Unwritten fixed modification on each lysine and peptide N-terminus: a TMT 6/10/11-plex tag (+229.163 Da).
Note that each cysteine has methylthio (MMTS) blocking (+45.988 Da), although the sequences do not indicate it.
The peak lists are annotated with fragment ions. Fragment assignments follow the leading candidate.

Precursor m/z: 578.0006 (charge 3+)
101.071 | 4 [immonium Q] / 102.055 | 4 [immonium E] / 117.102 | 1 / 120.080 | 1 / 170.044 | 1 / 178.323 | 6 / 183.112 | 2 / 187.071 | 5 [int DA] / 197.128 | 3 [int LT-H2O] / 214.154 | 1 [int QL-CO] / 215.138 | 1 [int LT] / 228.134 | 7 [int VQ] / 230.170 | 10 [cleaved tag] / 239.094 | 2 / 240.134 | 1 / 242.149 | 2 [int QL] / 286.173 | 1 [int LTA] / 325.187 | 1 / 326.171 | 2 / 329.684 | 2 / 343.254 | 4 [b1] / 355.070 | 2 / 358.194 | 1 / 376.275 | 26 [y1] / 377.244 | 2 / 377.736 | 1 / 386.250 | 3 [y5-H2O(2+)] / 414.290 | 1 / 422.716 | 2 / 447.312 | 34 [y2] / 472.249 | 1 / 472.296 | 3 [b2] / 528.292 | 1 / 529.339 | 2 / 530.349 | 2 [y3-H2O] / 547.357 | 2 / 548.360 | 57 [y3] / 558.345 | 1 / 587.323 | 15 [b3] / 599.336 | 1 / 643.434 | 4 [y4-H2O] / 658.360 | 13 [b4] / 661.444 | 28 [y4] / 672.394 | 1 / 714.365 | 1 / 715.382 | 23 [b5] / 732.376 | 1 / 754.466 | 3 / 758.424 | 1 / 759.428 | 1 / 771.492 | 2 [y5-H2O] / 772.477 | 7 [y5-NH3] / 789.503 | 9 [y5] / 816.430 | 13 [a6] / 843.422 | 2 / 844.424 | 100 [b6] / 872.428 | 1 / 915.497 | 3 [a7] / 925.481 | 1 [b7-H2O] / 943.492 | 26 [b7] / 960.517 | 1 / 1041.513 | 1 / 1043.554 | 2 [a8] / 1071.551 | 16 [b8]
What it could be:
1. LEDAGEVQLTAK | 0.99
Modified residues: only the fixed ones
Formula: C70[13C]8H132N16[15N]2O25
Precursor mass error: -1.2 ppm
Cleavages seen: 11 of 11
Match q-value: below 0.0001
Source protein: Titin (Ttn, A2ASS6)
Protein positions: 14048-14059
Residues the ladder does not order: none

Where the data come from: Sampled organism(s): Mus musculus. Experimental condition: strain: C57BL/6J; material: quadriceps muscle; extract: TiO2 phosphopeptide enrichment (acetyl-lysine flow-through); sex: female; mixed groups: young, aged, aged + Corylin, pooled reference. Digest: trypsin. Acquisition instrument: Orbitrap Fusion Lumos.